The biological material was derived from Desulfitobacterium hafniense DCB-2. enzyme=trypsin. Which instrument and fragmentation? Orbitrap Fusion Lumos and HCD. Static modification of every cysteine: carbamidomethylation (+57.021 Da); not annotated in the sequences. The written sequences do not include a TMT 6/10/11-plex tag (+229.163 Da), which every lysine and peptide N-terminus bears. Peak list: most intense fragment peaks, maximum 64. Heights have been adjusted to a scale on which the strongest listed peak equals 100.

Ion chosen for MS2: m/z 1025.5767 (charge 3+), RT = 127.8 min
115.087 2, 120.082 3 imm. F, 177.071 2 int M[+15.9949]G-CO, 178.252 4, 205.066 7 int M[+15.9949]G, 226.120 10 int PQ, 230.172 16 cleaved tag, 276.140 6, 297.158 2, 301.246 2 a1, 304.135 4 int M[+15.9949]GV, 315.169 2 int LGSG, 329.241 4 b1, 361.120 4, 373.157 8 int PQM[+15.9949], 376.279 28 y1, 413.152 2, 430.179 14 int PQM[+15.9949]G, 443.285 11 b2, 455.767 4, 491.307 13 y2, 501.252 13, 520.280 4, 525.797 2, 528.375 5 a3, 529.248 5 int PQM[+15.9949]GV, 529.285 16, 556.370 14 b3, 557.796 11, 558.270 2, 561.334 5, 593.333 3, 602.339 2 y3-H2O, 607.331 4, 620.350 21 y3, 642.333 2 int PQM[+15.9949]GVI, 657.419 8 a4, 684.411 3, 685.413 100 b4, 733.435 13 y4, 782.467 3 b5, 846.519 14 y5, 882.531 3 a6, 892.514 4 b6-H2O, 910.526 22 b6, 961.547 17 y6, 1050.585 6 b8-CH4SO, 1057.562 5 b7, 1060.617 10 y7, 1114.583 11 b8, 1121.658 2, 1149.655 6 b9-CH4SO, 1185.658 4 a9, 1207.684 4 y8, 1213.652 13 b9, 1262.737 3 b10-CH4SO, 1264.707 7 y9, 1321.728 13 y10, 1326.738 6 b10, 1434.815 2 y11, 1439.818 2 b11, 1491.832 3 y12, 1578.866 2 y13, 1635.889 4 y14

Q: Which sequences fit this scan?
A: VNIEPQM[+15.9949]GVILGSGLGGFVDLIEDK
Match confidence: confident